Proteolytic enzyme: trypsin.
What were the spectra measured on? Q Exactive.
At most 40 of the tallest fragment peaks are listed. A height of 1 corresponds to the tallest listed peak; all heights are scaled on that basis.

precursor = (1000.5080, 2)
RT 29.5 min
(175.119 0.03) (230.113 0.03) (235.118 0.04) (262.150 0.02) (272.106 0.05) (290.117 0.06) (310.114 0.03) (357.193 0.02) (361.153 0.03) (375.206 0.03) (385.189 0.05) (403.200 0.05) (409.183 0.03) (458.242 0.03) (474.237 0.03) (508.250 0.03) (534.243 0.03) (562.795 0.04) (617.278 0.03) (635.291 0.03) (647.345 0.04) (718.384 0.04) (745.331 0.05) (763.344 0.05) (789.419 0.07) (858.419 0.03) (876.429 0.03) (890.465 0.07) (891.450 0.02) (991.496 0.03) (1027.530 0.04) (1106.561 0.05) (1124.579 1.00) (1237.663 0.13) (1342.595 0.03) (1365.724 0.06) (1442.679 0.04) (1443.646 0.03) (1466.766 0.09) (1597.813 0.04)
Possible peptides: {"MASLMTQIPHTAAGQTVSR": "99%"}
Modified residues: none; Elemental formula: C83H142N26O27S2; Theoretical neutral mass: 1998.9979 Da; Precursor error: +1.8 ppm; Explained intensity: 90%; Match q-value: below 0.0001
Annotation:
(175.119 0.03) [y1] (230.113 0.03) [int(TQ)] (235.118 0.04) [int(PH)] (262.150 0.02) [y2] (272.106 0.05) [b3-H2O] (290.117 0.06) [b3] (310.114 0.03) [unknown] (357.193 0.02) [unknown] (361.153 0.03) [int(MTQ)] (375.206 0.03) [a4] (385.189 0.05) [b4-H2O] (403.200 0.05) [b4] (409.183 0.03) [unknown] (458.242 0.03) [unknown] (474.237 0.03) [int(LMTQ)] (508.250 0.03) [unknown] (534.243 0.03) [b5] (562.795 0.04) [y11++] (617.278 0.03) [b6-H2O] (635.291 0.03) [b6] (647.345 0.04) [y6] (718.384 0.04) [y7] (745.331 0.05) [b7-H2O] (763.344 0.05) [b7] (789.419 0.07) [y8] (858.419 0.03) [b8-H2O] (876.429 0.03) [b8] (890.465 0.07) [y9] (891.450 0.02) [unknown] (991.496 0.03) [prec-H2O++] (1027.530 0.04) [y10] (1106.561 0.05) [y11-H2O] (1124.579 1.00) [y11] (1237.663 0.13) [y12] (1342.595 0.03) [unknown] (1365.724 0.06) [y13] (1442.679 0.04) [unknown] (1443.646 0.03) [unknown] (1466.766 0.09) [y14] (1597.813 0.04) [y15]